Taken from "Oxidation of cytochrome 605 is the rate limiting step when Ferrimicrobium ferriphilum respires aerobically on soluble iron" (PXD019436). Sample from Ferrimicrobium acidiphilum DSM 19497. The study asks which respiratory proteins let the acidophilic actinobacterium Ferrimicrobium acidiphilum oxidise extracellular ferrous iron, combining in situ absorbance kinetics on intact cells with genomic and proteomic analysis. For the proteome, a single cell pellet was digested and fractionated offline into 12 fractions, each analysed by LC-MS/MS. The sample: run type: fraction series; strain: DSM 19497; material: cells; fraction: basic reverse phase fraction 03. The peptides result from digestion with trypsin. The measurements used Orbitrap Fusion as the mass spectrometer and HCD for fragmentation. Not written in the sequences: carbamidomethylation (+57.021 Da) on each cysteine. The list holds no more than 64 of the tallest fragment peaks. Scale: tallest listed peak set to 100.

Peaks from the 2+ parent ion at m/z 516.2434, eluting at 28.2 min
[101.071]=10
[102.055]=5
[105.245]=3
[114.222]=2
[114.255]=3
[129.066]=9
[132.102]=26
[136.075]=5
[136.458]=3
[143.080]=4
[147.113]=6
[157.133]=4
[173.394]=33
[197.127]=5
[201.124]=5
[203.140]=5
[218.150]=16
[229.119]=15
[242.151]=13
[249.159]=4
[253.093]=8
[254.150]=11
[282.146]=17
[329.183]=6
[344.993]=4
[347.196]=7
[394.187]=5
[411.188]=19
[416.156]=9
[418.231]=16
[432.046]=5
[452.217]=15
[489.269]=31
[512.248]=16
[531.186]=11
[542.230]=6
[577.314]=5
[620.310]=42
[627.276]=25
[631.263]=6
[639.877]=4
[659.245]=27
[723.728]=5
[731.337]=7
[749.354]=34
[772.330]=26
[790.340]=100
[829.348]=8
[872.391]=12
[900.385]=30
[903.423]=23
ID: GAIYDHDGAL, probability 0.99
Modifications: none
Formula: C45H66N12O16
Theoretical neutral mass: 1030.4720 Da
Backbone bonds with an ion: 7 of 9
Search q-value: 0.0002
Precursor neutral mass: 1030.472 Da
Cleavage: one end was not made by the enzyme
Order not shown by the fragments: G1-A2, H6-D7
Interpreted peaks: 101.071: a2, 129.066: b2, 132.102: y1, 136.075: imm(Y), 203.140: y2, 242.151: b3, 253.093: int DH, 416.156: int YDH, 452.217: y8^2+, 512.248: y5, 531.186: int YDHD, 627.276: y6, 772.330: b7, 790.340: y7, 829.348: b8, 872.391: a9, 900.385: b9, 903.423: y8